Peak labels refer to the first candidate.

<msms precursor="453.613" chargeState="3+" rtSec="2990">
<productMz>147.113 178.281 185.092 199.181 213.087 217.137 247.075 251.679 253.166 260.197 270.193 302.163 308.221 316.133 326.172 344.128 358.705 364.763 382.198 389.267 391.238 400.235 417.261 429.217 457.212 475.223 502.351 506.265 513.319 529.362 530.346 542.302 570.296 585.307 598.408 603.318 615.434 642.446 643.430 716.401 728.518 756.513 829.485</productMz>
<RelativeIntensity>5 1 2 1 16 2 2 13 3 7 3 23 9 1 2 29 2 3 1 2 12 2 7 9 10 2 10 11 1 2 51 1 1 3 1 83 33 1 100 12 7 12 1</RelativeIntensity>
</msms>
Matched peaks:
  147.113 y1
  260.197 y2
  391.238 y3
  506.265 y4
  603.318 y5
  302.163 y5++
  716.401 y6
  358.705 y6++
  829.485 y7
  270.193 b2
  417.261 b3
  530.346 b4
  643.430 b5
  756.513 b6
  585.307 y5-H2O
  253.166 b2-NH3
  400.235 b3-NH3
  513.319 b4-NH3
  389.267 a3
  502.351 a4
  615.434 a5
  728.518 a6
  185.092 int. PD-CO
  213.087 int. PD
  247.075 int. DM
  326.172 int. LPD
  344.128 int. PDM
  457.212 int. LPDM
Match: IRFLILPDMLK
Estimated confidence: very high
Molecular formula: C65H111N15O14S | Intensity explained: 90% | Protein: Small nuclear ribonucleoprotein Sm D3 (SNRPD3, P62318) | Species: Homo sapiens | Precursor neutral mass: 1357.817 Da | Order not shown by the fragments: I1-R2

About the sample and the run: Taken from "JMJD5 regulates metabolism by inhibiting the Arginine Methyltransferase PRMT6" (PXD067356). Species in the dataset: Homo sapiens and Mus musculus. Experimental condition: genotype: JMJD5 catalytically dead mutant. Digest: trypsin. MS2 spectra: HCD, acquired on Orbitrap Fusion Lumos.